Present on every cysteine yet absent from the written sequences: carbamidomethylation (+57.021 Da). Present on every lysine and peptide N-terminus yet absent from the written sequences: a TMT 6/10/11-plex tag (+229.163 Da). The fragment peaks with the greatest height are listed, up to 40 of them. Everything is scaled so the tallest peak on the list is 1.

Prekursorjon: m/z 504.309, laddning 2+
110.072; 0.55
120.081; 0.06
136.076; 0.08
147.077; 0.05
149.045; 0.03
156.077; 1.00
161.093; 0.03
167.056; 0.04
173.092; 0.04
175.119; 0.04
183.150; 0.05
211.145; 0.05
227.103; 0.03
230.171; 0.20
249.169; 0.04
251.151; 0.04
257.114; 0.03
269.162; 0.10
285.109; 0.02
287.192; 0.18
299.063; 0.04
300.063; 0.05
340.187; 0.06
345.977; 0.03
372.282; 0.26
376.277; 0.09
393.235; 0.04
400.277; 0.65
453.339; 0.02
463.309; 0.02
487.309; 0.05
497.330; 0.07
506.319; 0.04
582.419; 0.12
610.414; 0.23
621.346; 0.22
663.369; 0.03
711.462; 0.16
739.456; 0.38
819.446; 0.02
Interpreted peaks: {"110.072": "H immonium", "156.077": "y1", "183.150": "IP-CO internal", "211.145": "IP internal", "230.171": "whole tag", "251.151": "y2-H2O", "269.162": "y2", "287.192": "b1", "340.187": "PIE internal", "372.282": "a2", "400.277": "b2", "497.330": "b3", "582.419": "a4", "610.414": "b4", "711.462": "a5", "739.456": "b5"}
Call: GIPIEIH (high, 99%)
PTMs: only the fixed ones
Molecular formula: C44[13C]4H79N10[15N]O12
Calculated mass: 1006.6014 Da
Intensity explained: 78%
Source protein: DNA topoisomerase 2 (TOP2, P06786)
Observed mass: 1006.603 Da
Peptide ends: one end was not made by the enzyme
Order not shown by the fragments: none

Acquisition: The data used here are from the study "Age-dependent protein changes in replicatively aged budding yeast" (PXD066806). The biological source of the sample is Saccharomyces cerevisiae. Nuclei isolated with a kit, bead-beaten in urea buffer, reduced, alkylated, methanol/chloroform precipitated, trypsin digested, C18 desalted, TMT labelled and pooled; nano C18 LC, 2 h gradient, Q Exactive HF-X, HCD MS2. Recorded for this sample: strain: BY4743 (diploid); material: isolated nuclei. Enzymatic digestion was performed using trypsin.